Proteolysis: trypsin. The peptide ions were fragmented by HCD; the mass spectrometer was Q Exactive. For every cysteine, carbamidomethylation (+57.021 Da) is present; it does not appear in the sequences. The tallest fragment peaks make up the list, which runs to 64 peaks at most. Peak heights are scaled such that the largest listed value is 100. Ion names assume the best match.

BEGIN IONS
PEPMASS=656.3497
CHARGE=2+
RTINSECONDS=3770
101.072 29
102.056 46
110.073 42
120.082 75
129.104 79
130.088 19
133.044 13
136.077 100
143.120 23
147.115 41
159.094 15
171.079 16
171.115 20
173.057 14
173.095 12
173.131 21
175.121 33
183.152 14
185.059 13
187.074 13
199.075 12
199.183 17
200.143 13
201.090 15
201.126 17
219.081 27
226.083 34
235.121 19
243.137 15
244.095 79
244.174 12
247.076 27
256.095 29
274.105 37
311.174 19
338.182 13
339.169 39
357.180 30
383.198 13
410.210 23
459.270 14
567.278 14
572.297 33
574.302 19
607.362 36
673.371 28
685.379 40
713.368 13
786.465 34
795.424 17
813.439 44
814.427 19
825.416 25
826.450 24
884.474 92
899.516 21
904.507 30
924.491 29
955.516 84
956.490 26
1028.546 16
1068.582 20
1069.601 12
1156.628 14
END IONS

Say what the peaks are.
| m/z | ion |
|---|---|
| 101.072 | immonium Q |
| 102.056 | a1 |
| 120.082 | immonium F |
| 136.077 | immonium Y |
| 173.131 | int. LS-CO |
| 175.121 | y1 |
| 201.126 | int. LS |
| 226.083 | b2-H2O |
| 244.095 | b2 |
| 338.182 | y2 |
| 339.169 | b3-H2O |
| 357.180 | b3 |
| 410.210 | b4-H2O |
| 572.297 | y4 |
| 685.379 | y5 |
| 795.424 | y6-H2O |
| 813.439 | y6 |
| 884.474 | y7 |
| 955.516 | y8 |
| 956.490 | b9-H2O |
| 1068.582 | y9 |

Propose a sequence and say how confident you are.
{"ENLAAQLSFYR": "very strong"}

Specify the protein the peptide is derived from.
Torsin-4A (TOR4A, Q9NXH8), residues 392 to 402.

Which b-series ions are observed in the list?
b2 and b3.